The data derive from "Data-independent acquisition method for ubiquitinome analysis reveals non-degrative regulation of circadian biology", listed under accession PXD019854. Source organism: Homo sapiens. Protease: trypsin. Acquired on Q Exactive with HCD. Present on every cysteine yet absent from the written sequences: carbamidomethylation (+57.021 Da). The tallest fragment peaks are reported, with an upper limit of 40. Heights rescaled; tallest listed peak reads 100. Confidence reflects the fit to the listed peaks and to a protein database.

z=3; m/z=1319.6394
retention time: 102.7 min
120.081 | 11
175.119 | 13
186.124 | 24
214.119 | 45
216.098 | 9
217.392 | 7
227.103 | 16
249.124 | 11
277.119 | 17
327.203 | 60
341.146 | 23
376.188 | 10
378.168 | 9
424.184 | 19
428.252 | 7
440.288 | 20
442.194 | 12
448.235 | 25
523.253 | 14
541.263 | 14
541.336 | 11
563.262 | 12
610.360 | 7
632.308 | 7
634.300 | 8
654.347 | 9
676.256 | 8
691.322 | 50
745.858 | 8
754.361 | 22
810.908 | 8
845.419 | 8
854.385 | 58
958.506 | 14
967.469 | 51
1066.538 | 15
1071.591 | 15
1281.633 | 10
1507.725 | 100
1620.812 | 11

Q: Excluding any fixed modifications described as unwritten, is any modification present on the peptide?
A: No.

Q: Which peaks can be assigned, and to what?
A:
y1: 175.119
y3: 448.235
y4: 563.262
y5: 634.300
y6: 691.322
y7: 854.385
y8: 967.469
y9: 1066.538
y11: 1281.633
y13: 1507.725
y13(2+): 754.361
y14: 1620.812
y14(2+): 810.908
b2: 214.119
b3: 327.203
b4: 440.288
b5: 541.336
b8: 845.419
b9: 958.506
b10: 1071.591
y11-18(2+): 632.308
y13-17(2+): 745.858
b6-18: 610.360
a2: 186.124
int(NT): 216.098
int(PE): 227.103
int(TF): 249.124
int(FE): 277.119
int(PEN): 341.146
int(FEV): 376.188
int(TFE): 378.168
int(NTVI): 428.252
int(PENT): 442.194
int(PENTV): 541.263
int(PENTVI): 654.347
imm. F: 120.081

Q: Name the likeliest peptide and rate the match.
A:
1. NVILTSGCIIGACCNLNTFEVIPENTVIYGADCLR | 0.99

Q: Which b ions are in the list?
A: b2, b3, b4, b5, b8, b9 and b10.